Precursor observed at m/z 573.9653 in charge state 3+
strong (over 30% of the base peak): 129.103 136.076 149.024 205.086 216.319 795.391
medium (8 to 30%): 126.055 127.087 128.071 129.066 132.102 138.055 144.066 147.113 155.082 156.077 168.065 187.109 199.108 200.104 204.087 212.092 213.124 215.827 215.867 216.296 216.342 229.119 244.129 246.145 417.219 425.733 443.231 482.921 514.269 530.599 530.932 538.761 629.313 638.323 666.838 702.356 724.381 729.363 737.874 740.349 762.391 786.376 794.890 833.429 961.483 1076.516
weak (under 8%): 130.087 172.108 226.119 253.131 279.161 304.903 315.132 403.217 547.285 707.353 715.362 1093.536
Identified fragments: 132.102 y1 +L, 246.145 y2 +N, 762.391 b6, 833.429 b7 +A, 417.219 b7²⁺, 961.483 b8 +Q, 1076.516 b9 +D, 538.761 b9²⁺, 638.323 b11²⁺ +KA, 666.838 b12²⁺ +G, 702.356 b13²⁺ +A, 737.874 b14²⁺ +A, 794.890 b15²⁺ +N, 229.119 y2-NH3, 729.363 b14-NH3²⁺, 786.376 b15-NH3²⁺, 200.104 int AGA, 315.132 int GQE, 136.076 immonium Y
Candidates:
  YKRGQEAQDKAGAANL	very strong
Modifications: none
Error: +2.4 ppm
Share of listed intensity explained: 28%
Backbone bonds with an ion: 9 of 15
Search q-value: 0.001
Source protein: Transferrin (HERILL_LOCUS13031, A0A7R8Z016)
Protein positions: 321-336
Measured neutral mass: 1718.874 Da

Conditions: Derived from Hermetia illucens. Conditions of this sample: material: whole larvae; time: fifth-instar larvae, 24 h after challenge; treatment: untreated control; extract: 8 M urea lysate, ultrafiltration filtrate (peptides). The samples were not digested with a protease. Mass spectrometer Q Exactive HF-X, fragmentation HCD.